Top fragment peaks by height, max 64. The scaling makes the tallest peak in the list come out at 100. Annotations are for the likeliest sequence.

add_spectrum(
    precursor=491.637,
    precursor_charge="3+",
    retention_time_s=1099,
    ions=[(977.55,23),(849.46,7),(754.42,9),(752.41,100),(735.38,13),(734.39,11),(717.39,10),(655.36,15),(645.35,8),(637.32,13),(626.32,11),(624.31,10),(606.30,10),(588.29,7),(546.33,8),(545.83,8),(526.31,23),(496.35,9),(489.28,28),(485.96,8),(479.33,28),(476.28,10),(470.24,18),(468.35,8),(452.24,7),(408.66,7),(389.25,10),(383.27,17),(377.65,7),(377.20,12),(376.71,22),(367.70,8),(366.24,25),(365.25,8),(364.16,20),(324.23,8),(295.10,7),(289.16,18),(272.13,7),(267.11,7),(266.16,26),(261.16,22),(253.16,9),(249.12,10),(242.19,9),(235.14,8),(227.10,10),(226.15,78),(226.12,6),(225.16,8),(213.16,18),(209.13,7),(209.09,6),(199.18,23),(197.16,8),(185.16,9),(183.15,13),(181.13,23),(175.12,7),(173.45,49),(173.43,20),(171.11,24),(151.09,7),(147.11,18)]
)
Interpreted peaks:
m/z 147.11: y1 +K
m/z 261.16: y2 +N
m/z 389.25: y3 +K
m/z 526.31: y4 +H
m/z 655.36: y5 +E
m/z 752.41: y6 +P
m/z 376.71: y6^2
m/z 977.55: y8 +PK
m/z 489.28: y8^2
m/z 545.83: y9^2 +L
m/z 171.11: b1 +[+42.0106]-K
m/z 383.27: b3 +VL
m/z 496.35: b4 +L
m/z 734.39: y6-H2O
m/z 735.38: y6-NH3
m/z 367.70: y6-H2O^2
m/z 253.16: b2-NH3
m/z 365.25: b3-H2O
m/z 366.24: b3-NH3
m/z 479.33: b4-NH3
m/z 242.19: a2
m/z 468.35: a4
m/z 485.96: parent-NH3^3
m/z 185.16: int VL-CO
m/z 209.09: int PE-H2O
m/z 213.16: int VL
m/z 226.15: int PK
m/z 227.10: int PE
m/z 266.16: int HK
m/z 267.11: int EH
m/z 324.23: int LLP
m/z 364.16: int PEH
m/z 606.30: int PEHKN
m/z 546.33: y9^2 13C
What it could be: {"[+42.0106]-KVLLPKPEHKNK": "good, 90%"}
PTMs: acetylation on the N-terminus
Elemental formula: C68H117N19O17
Calculated mass: 1471.8875 Da
Explained intensity: 65%
Cleavages seen: 9 of 11
Source protein: Polyribonucleotide nucleotidyltransferase (pnp, Q18BI4)
Position in protein: 692-703
Organism: Clostridioides difficile
Residues the ladder does not order: V2-L3, P5-K6

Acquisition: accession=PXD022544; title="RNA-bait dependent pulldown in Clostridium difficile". Biological source: Clostridioides difficile 630. Recorded for this sample: strain: 630; material: cell lysate; extract: RNA-bait pull-down eluate (streptavidin beads). The sample was digested using trypsin. The fragmentation method was HCD, and the measurements were made on Orbitrap Fusion.